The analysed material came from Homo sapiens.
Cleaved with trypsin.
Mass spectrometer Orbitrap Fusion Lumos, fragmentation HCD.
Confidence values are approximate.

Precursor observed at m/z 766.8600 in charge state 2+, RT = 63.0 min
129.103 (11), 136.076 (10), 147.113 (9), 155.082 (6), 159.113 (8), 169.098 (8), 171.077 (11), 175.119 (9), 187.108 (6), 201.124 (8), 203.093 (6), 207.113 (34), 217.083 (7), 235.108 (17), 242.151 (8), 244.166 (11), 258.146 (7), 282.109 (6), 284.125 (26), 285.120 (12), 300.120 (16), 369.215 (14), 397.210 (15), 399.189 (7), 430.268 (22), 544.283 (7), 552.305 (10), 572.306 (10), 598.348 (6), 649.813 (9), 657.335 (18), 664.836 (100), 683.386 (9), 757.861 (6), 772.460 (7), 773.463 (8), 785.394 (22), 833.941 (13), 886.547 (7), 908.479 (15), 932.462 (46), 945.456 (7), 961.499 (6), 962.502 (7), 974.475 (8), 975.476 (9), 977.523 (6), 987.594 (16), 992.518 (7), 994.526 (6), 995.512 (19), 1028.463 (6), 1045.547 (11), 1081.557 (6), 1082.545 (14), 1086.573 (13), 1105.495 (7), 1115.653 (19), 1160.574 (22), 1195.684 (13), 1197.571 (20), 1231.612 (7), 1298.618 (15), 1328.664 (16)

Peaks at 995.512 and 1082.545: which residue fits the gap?
Delta = 87.033; match: serine (S) (residue mass 87.032).

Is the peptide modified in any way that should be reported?
Yes, it has deamidation on N9.

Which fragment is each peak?
147.113 [y1+ +K]; 552.305 [y4+ +YLE]; 908.479 [y8+]; 995.512 [y9+ +S]; 1082.545 [y10+ +S]; 1197.571 [y11+ +D]; 1298.618 [y12+ +T]; 649.813 [y12++]; 235.108 [b2+ +SF]; 129.103 [y1-H2O+]; 258.146 [y2-H2O+]; 207.113 [a2+]; 757.861 [precursor-H2O++]; 136.076 [Imm-Y]

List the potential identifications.
SFTDSSGAN(deam)IYLEK, probability 0.90